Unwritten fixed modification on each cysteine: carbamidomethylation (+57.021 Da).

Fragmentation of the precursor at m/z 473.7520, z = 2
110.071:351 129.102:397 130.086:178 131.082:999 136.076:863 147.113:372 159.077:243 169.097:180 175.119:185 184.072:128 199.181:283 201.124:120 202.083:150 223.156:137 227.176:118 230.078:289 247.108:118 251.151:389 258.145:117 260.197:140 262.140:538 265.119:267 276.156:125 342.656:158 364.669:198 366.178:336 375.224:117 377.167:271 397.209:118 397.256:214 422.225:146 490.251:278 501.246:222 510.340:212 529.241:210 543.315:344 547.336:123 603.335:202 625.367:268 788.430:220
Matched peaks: 147.113 [y1 +K], 260.197 [y2 +L], 397.256 [y3 +H], 510.340 [y4 +L], 625.367 [y5 +D], 788.430 [y6 +Y], 159.077 [b2 +SA], 129.102 [y1-H2O], 130.086 [y1-NH3], 131.082 [a2], 366.178 [internal-DLH], 529.241 [internal-YDLH], 110.071 [imm(H)], 136.076 [imm(Y)]
Proposed peptide: SAYDLHLK, possible or SAYDLHIK, possible
Mass alone cannot separate the I and L versions.
Measured neutral mass: 945.489 Da

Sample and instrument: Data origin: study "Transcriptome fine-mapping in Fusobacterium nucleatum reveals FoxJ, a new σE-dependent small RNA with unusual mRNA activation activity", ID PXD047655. The sample material stems from Fusobacterium nucleatum subsp. nucleatum ATCC 23726. The sample: strain: ATCC 23726; material: cells; genome: NZ_CP028109.1. Digestion of the proteins employed trypsin. Instrument = Orbitrap Fusion; fragmentation = HCD.